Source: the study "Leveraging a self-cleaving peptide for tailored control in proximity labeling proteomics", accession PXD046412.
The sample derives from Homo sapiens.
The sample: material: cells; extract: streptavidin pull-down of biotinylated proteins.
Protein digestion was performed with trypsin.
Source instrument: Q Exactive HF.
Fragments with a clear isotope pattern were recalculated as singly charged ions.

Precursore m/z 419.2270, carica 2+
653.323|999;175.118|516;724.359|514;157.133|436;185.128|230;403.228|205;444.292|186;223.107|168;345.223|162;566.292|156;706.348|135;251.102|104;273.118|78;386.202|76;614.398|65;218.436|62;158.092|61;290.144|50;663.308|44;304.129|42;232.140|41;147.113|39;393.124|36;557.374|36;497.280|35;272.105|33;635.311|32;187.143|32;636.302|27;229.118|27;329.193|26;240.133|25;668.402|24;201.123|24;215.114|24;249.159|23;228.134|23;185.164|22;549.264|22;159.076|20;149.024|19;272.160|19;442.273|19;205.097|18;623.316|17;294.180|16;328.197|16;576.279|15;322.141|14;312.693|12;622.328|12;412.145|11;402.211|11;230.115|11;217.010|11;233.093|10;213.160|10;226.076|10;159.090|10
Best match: LASYLDR
Conf.: 0.99
Error: +0.3 ppm; Protein: Keratin, type I cytoskeletal 18 (KRT18, P05783); Residues: 91-97; Order taken from the database: none
Peak identities:
157.133: a2
158.092: y1-NH3
159.076: internal-AS
175.118: y1
185.128: b2
201.123: internal-LD-CO
223.107: internal-SY-CO
229.118: internal-LD
233.093: internal-SY-H2O
251.102: internal-SY
272.160: b3
273.118: y2-NH3
290.144: y2
304.129: internal-ASY-H2O
322.141: internal-ASY
386.202: y3-NH3
403.228: y3
549.264: y4-NH3
566.292: y4
635.311: y5-H2O
636.302: y5-NH3
653.323: y5
706.348: y6-H2O
724.359: y6